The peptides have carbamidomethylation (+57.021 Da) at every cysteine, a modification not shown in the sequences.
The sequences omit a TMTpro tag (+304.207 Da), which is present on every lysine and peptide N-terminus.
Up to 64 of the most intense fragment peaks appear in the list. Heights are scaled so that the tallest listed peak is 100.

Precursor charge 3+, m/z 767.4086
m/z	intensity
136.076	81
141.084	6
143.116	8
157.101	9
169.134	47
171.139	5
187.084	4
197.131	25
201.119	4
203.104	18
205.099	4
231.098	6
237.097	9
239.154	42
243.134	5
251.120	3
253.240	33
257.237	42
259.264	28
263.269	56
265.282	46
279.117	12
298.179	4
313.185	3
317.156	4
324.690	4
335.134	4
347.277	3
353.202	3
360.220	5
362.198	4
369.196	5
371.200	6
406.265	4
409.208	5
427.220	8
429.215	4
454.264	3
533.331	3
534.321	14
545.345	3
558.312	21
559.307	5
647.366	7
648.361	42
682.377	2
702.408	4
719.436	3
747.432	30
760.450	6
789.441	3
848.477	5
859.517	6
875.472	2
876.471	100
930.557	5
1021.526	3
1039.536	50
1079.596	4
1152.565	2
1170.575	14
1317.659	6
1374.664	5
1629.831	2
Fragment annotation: 362.20 -> y3, 558.31 -> y5, 406.27 -> b1, 534.32 -> b2, 648.36 -> b3, 747.43 -> b4, 876.47 -> b5, 1039.54 -> b6, 1170.58 -> b7, 1317.66 -> b8, 1374.66 -> b9, 1629.83 -> b12, 243.13 -> y2-H2O, 1021.53 -> b6-H2O, 1152.57 -> b7-H2O, 719.44 -> a4, 848.48 -> a5, 203.10 -> int TE-CO, 205.10 -> int FG, 231.10 -> int TE, 251.12 -> int MF-CO, 279.12 -> int MF, 313.19 -> int GVVG, 427.22 -> int PVTE, 136.08 -> immonium Y
Candidates:
* TQNVEYMFGVVGIPVTEI	almost certain, 99%
Molecular formula: C99[13C]7H167N21[15N]2O31S
Theoretical neutral mass: 2299.2095 Da
Mass error: -2.4 ppm
Matched intensity: 49%
Peptide ends: one end was not made by the enzyme
Order not shown by the fragments: V10-G12, P14-V15, T16-I18

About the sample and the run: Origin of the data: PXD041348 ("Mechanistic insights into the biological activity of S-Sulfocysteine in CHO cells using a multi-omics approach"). Taxon: Cricetulus griseus. Conditions of this sample: run type: fraction series; strain: CHO-K1 GS; material: cells; extract: tryptic peptides, high pH reversed-phase fraction; fraction: fraction 3. The peptides come from proteins digested with trypsin. The mass spectrometer used for acquisition was timsTOF Pro.